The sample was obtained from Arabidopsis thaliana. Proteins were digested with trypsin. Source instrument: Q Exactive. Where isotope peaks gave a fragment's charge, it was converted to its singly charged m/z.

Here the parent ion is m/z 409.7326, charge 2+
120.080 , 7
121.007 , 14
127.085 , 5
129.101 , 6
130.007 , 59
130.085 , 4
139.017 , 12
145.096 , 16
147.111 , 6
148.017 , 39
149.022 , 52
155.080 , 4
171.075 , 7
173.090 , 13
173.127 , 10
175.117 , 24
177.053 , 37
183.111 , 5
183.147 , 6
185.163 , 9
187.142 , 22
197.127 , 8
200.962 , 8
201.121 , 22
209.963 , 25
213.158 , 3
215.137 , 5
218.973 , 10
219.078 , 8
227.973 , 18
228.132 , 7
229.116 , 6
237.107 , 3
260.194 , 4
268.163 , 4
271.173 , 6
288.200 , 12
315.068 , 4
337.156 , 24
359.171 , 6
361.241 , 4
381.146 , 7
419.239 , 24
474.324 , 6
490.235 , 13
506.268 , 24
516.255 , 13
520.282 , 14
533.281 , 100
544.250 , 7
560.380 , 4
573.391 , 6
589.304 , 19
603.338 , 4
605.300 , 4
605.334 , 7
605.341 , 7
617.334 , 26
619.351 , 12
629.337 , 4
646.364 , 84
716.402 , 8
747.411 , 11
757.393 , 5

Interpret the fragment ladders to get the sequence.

The precursor's neutral mass is 817.451 Da, given m/z 409.7326 and charge 2+.

y series, reading in from the C-terminus, initial value water plus a proton (19.018):
y1 175.117: +156.099 = R
y2 288.200: +113.083 = L/I
y3 419.239: +131.039 = M
y4 533.281: +114.042 = N
y5 646.364: +113.083 = L/I
y6 747.411: +101.047 = T
The gap from the last y ion to the whole peptide (MH+) is 71.05, which corresponds to A

The peptide in the match is ATINMLR, at 817.448 Da by calculation. These steps cannot tell L from I.

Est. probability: 99%
Fragment assignments: 145.096 (a2), 155.080 (b2-H2O), 173.090 (b2), 175.117 (y1), 268.163 (b3-H2O), 271.173 (y2-NH3), 288.200 (y2), 359.171 (int INM), 419.239 (y3), 516.255 (y4-NH3), 533.281 (y4), 629.337 (y5-NH3), 646.364 (y5), 747.411 (y6)